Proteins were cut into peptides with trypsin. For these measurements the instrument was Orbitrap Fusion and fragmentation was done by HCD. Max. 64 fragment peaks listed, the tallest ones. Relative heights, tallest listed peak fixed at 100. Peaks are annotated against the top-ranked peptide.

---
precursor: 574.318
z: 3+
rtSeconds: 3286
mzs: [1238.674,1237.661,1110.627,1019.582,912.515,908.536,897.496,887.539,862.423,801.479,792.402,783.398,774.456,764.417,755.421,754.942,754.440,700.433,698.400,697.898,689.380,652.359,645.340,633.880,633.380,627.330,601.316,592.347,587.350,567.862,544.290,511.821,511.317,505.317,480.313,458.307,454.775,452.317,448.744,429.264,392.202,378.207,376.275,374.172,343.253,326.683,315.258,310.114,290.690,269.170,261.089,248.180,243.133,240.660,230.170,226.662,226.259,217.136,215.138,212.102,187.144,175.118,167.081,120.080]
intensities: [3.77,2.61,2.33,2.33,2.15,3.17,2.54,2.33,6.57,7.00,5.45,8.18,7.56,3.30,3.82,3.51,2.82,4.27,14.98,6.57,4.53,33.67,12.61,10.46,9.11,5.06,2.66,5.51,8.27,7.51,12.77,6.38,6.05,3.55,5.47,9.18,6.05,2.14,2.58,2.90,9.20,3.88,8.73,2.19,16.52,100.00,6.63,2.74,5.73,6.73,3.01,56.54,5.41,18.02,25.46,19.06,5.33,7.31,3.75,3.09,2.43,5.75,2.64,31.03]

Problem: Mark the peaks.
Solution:
ion	m/z
y1 +R	175.118
y4 +GII	458.307
y5 +E	587.350
y6 +I	700.433
y7 +T	801.479
b2 +[TMT6plex]-AQ	429.264
b3 +D	544.290
b4 +T	645.340
b5 +F	792.402
y8-NH3	912.515
b4-H2O	627.330
a5	764.417
imm(F)	120.080
intact tag	230.170

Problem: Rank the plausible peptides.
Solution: [TMT6plex]-AQDTFQTIEGIIR
Confidence: very strong, 99%

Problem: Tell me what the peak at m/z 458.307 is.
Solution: Ion: y4. m/z: 458.307. Corresponds to the last 4 residues (GIIR), charge 1+.